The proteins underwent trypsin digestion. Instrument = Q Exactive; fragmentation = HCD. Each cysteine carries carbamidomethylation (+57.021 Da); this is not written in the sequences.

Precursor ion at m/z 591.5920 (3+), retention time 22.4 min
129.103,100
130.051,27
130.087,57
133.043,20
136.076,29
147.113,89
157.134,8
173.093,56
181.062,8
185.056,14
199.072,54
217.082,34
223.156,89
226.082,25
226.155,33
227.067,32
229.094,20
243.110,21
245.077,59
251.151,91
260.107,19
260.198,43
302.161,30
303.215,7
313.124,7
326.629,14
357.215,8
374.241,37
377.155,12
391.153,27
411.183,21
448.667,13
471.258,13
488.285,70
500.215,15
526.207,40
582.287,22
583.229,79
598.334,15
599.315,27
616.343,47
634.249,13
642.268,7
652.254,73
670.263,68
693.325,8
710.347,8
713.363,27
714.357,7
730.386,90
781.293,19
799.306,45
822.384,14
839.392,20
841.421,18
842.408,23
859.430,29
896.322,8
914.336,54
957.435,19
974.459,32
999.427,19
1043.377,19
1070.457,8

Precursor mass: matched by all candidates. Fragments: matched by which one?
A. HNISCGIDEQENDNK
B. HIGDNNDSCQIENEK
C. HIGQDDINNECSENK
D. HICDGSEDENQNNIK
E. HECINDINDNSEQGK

D fits best.

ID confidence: 99%
Identified fragments:
m/z 147.113: y1
m/z 260.198: y2
m/z 374.241: y3
m/z 488.285: y4
m/z 616.343: y5
m/z 730.386: y6
m/z 859.430: y7
m/z 974.459: y8
m/z 251.151: b2
m/z 411.183: b3
m/z 526.207: b4
m/z 583.229: b5
m/z 670.263: b6
m/z 799.306: b7
m/z 914.336: b8
m/z 1043.377: b9
m/z 129.103: y1-18
m/z 130.087: y1-17
m/z 357.215: y3-17
m/z 471.258: y4-17
m/z 599.315: y5-17
m/z 713.363: y6-17
m/z 841.421: y7-18
m/z 842.408: y7-17
m/z 957.435: y8-17
m/z 652.254: b6-18
m/z 326.629: b6-18^2+
m/z 781.293: b7-18
m/z 391.153: b7-18^2+
m/z 896.322: b8-18
m/z 448.667: b8-18^2+
m/z 223.156: a2
m/z 642.268: a6
m/z 199.072: int(SE-18)
m/z 217.082: int(SE)
m/z 227.067: int(ED-18)
m/z 229.094: int(NN)
m/z 243.110: int(NQ)
m/z 245.077: int(ED)
m/z 133.043: immonium C(cam)